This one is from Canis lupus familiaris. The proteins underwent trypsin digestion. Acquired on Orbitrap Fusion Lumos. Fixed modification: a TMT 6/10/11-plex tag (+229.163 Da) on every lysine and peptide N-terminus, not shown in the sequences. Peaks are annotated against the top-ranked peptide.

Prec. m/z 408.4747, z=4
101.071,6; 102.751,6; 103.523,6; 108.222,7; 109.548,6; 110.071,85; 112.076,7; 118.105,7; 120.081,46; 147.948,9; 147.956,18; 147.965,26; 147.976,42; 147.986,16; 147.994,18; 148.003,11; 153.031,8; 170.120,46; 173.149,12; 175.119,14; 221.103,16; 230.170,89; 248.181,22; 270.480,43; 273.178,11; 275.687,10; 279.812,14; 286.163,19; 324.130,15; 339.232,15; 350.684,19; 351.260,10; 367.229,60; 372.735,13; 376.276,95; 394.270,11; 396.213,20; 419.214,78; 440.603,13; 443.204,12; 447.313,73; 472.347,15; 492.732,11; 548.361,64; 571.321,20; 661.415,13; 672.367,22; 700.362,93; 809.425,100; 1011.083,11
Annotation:
y1: 376.28
y2: 447.31
y3: 548.36
b1: 367.23
b3: 571.32
b3^2: 286.16
b4: 700.36
b4^2: 350.68
b5^2: 419.21
b5^3: 279.81
b6^2: 492.73
a1: 339.23
a4: 672.37
int GEH: 324.13
imm. H: 110.07
imm. F: 120.08
whole tag: 230.17
Putative peptide: HFGEHM[Oxidation]VTAK
Probability: 0.99
Modifications: oxidation on M6 | Elemental formula: C67[13C]8H117N17[15N]2O19S | Calculated monoisotopic mass: 1629.8703 Da | Precursor error: -0.4 ppm | Intensity explained: 58% | Bond coverage: 8 of 9 | Protein match: MYB binding protein 1a (MYBBP1A, A0A8C0RN57) | Protein's organism: Canis lupus | Order not shown by the fragments: F2-G3